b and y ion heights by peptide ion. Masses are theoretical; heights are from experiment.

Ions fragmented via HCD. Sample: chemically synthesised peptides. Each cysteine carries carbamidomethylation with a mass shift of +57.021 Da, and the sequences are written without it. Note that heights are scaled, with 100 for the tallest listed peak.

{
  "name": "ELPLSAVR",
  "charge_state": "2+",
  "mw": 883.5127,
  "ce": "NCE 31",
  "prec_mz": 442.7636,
  "mz": [175.119, 243.134, 274.187, 321.700, 345.224, 432.257, 545.341, 642.393],
  "intensity": [9, 7, 2, 64, 8, 93, 50, 100],
  "ann": ["y1", "b2", "y2", "y6^2", "y3", "y4", "y5", "y6"]
}

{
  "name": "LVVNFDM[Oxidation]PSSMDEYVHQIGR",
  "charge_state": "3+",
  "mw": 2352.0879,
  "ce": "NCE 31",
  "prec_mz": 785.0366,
  "mz": [175.119, 213.160, 232.140, 305.675, 312.228, 345.224, 355.209, 426.271, 436.741, 473.283, 558.775, 573.340, 610.342, 624.296, 667.812, 709.410, 711.328, 759.854, 833.372, 835.402, 872.474, 890.885, 964.419, 1001.516, 1021.441, 1070.975, 1116.543, 1247.584, 1334.616, 1421.648, 1518.701],
  "intensity": [11, 100, 26, 10, 10, 23, 4, 6, 2, 35, 3, 3, 67, 5, 14, 25, 13, 94, 19, 3, 19, 15, 12, 20, 9, 5, 21, 8, 14, 8, 42],
  "ann": ["y1", "b2", "y2", "y5^2", "b3", "y3", "y6^2", "b4", "y7^2", "y4", "y9^2", "b5", "y5", "y10^2", "y11^2", "y6", "y12^2", "y13^2", "y14^2", "b7", "y7", "y15^2", "y16^2", "y8", "y17^2", "y18^2", "y9", "y10", "y11", "y12", "y13"]
}

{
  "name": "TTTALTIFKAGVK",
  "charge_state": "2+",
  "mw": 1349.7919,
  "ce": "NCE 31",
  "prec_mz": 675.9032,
  "mz": [147.113, 203.103, 246.181, 303.203, 304.150, 374.240, 375.187, 432.271, 488.271, 488.813, 502.335, 524.332, 574.856, 625.379, 649.403, 762.487, 863.535, 976.619, 1047.656, 1148.704, 1204.694],
  "intensity": [15, 23, 1, 6, 5, 19, 16, 4, 6, 9, 13, 8, 26, 9, 38, 34, 100, 48, 34, 35, 2],
  "ann": ["y1", "b2", "y2", "y3", "b3", "y4", "b4", "y8^2", "b5", "y9^2", "y5", "y10^2", "y11^2", "y12^2", "y6", "y7", "y8", "y9", "y10", "y11", "b12"]
}

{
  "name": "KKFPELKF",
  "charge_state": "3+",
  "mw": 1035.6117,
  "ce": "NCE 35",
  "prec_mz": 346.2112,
  "mz": [129.102, 166.086, 257.197, 294.181, 317.184, 372.226, 404.266, 407.265, 536.308, 633.361],
  "intensity": [100, 16, 2, 21, 5, 2, 3, 6, 2, 5],
  "ann": ["b2^2", "y1", "b2", "y2", "y5^2", "b6^2", "b3", "y3", "y4", "y5"]
}

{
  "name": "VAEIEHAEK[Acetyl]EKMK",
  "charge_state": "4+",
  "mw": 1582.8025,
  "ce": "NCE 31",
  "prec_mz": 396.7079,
  "mz": [147.113, 171.113, 278.153, 300.155, 348.183, 353.202, 406.248, 428.892, 440.214, 453.242, 521.771, 535.291, 586.292, 642.834, 705.396, 707.356, 750.378, 834.439, 879.421, 905.476, 1042.535, 1171.578],
  "intensity": [30, 15, 27, 10, 4, 1, 15, 2, 1, 8, 100, 16, 33, 62, 19, 29, 2, 25, 10, 51, 17, 2],
  "ann": ["y1", "b2", "y2", "b3", "y8^3", "y5^2", "y3", "y10^3", "b8^2", "y7^2", "y8^2", "y4", "y9^2", "y10^2", "y5", "y11^2", "b7", "y6", "b8", "y7", "y8", "y9"]
}

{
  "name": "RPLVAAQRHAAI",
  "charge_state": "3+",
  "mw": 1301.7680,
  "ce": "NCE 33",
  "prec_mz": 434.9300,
  "mz": [132.102, 203.139, 254.161, 269.179, 367.245, 383.720, 411.235, 419.238, 446.777, 466.314, 515.307, 537.351, 550.825, 567.336, 573.841, 586.344, 608.388, 695.395, 736.446, 766.432, 837.469, 892.548, 936.537],
  "intensity": [16, 11, 3, 2, 21, 1, 2, 1, 34, 16, 100, 19, 33, 4, 1, 27, 3, 5, 2, 6, 5, 3, 1],
  "ann": ["y1", "y2", "b2", "b5^2", "b3", "y7^2", "y4", "y8^2", "b8^2", "b4", "b9^2", "b5", "b10^2", "y5", "y11^2", "b11^2", "b6", "y6", "b7", "y7", "y8", "b8", "y9"]
}

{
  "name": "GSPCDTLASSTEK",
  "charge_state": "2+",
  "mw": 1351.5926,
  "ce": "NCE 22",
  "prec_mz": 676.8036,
  "mz": [551.267, 604.777, 622.304, 735.388, 836.436, 951.463, 1111.494, 1208.546],
  "intensity": [2, 100, 3, 2, 2, 3, 2, 2],
  "ann": ["y5", "y11^2", "y6", "y7", "y8", "y9", "y10", "y11"]
}

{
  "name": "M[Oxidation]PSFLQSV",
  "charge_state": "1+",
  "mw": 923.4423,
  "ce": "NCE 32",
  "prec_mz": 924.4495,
  "mz": [118.086, 245.095, 332.127, 333.177, 479.196, 592.280, 720.339, 777.414],
  "intensity": [8, 100, 25, 22, 79, 61, 33, 21],
  "ann": ["y1", "b2", "b3", "y3", "b4", "b5", "b6", "y7"]
}

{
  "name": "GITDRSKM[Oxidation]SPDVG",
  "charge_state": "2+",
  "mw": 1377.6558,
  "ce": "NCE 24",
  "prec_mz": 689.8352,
  "mz": [171.113, 387.187, 474.219, 496.745, 543.289, 602.785, 604.782, 621.255, 652.319, 758.416, 905.451, 992.483],
  "intensity": [4, 21, 13, 19, 3, 98, 6, 4, 100, 9, 12, 14],
  "ann": ["b2", "y4", "y5", "y9^2", "b5", "b11^2", "y11^2", "y6", "b12^2", "b7", "b8", "y9"]
}

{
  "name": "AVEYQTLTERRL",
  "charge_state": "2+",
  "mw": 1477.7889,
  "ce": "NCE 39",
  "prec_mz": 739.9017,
  "mz": [171.113, 288.203, 300.155, 444.304, 463.219, 508.796, 590.328, 591.277, 654.849, 674.354, 704.383, 888.526, 1016.585, 1179.648, 1191.600],
  "intensity": [100, 12, 44, 17, 6, 4, 16, 4, 9, 8, 6, 7, 5, 7, 5],
  "ann": ["b2", "y2", "b3", "y3", "b4", "y8^2", "y9^2", "b5", "y10^2", "b11^2", "y11^2", "y7", "y8", "y9", "b10"]
}

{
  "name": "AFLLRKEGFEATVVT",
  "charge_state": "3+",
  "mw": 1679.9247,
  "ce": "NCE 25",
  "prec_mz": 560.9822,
  "mz": [120.066, 219.113, 219.134, 332.197, 429.763, 445.281, 596.330, 601.382, 631.848, 682.372, 731.917, 781.440, 858.520],
  "intensity": [69, 9, 18, 11, 2, 3, 3, 3, 9, 32, 100, 37, 3],
  "ann": ["y1", "b2", "y2", "b3", "b7^2", "b4", "b10^2", "b5", "b11^2", "b12^2", "y13^2", "b14^2", "b7"]
}

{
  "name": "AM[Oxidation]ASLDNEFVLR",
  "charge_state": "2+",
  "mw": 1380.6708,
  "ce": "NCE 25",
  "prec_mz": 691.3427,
  "mz": [175.119, 219.080, 288.203, 290.117, 377.149, 387.271, 490.233, 503.272, 534.340, 546.788, 582.306, 605.260, 655.824, 663.382, 719.303, 777.425, 848.345, 892.452, 995.414, 1005.536, 1092.568, 1094.482, 1163.605, 1207.566],
  "intensity": [17, 100, 26, 49, 21, 14, 7, 2, 16, 1, 5, 6, 13, 8, 1, 19, 3, 48, 2, 30, 45, 2, 83, 1],
  "ann": ["y1", "b2", "y2", "b3", "b4", "y3", "b5", "y8^2", "y4", "y9^2", "y10^2", "b6", "y11^2", "y5", "b7", "y6", "b8", "y7", "b9", "y8", "y9", "b10", "y10", "b11"]
}

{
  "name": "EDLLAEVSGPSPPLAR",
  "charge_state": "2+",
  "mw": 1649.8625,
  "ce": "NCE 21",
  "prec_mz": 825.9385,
  "mz": [175.119, 245.077, 246.156, 358.161, 456.293, 471.245, 542.282, 553.346, 590.820, 640.378, 647.362, 671.325, 703.904, 737.430, 770.393, 794.452, 857.425, 881.484, 914.447, 980.552, 1098.531, 1109.595, 1180.632, 1293.716, 1405.721, 1476.758],
  "intensity": [4, 5, 9, 20, 3, 14, 19, 40, 2, 2, 5, 28, 5, 56, 39, 75, 24, 100, 10, 37, 13, 33, 31, 5, 5, 2],
  "ann": ["y1", "b2", "y2", "b3", "y4", "b4", "b5", "y5", "y12^2", "y6", "y13^2", "b6", "y14^2", "y7", "b7", "y8", "b8", "y9", "b9", "y10", "b11", "y11", "y12", "y13", "b14", "b15"]
}

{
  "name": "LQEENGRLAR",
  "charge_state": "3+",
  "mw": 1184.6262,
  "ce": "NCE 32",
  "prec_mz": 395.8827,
  "mz": [175.119, 242.150, 246.156, 286.685, 343.706, 359.240, 408.228, 472.749, 536.778],
  "intensity": [21, 6, 8, 5, 24, 12, 27, 100, 69],
  "ann": ["y1", "b2", "y2", "y5^2", "y6^2", "y3", "y7^2", "y8^2", "y9^2"]
}